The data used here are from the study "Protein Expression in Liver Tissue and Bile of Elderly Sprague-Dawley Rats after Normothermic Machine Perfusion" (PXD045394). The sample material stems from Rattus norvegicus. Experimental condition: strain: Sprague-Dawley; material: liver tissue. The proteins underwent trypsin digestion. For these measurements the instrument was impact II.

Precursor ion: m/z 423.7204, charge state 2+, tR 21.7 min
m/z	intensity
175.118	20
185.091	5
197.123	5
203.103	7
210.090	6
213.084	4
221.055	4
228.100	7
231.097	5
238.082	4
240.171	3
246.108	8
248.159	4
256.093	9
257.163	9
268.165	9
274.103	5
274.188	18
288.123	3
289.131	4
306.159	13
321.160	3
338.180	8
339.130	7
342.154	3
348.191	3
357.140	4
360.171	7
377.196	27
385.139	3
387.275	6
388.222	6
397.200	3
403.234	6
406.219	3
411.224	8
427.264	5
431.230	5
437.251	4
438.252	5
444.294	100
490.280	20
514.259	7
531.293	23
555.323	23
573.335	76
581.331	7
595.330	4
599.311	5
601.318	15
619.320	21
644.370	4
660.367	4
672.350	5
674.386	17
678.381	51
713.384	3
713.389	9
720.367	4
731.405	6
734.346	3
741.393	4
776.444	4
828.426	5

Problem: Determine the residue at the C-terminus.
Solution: R = arginine.

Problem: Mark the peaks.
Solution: 175.12 = y1 +R; 274.19 = y2 +V; 387.28 = y3 +L; 444.29 = y4 +G; 573.34 = y5 +E; 674.39 = y6 +T; 731.41 = y7 +G; 274.10 = b3 +DGT; 257.16 = y2-NH3; 427.26 = y4-NH3; 555.32 = y5-H2O; 713.39 = y7-H2O; 256.09 = b3-H2O; 385.14 = b4-H2O; 246.11 = a3; 203.10 = int(TE-CO); 231.10 = int(TE)

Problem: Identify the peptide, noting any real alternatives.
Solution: DGTEGLVR
Match probability: 99%

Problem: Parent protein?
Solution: ATP synthase F(1) complex catalytic subunit beta, mitochondrial (Atp5f1b, P10719), residues 114 to 121 (other genes whose proteins hold it: 1).

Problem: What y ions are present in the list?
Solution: y1, y2, y3, y4, y5, y6 and y7.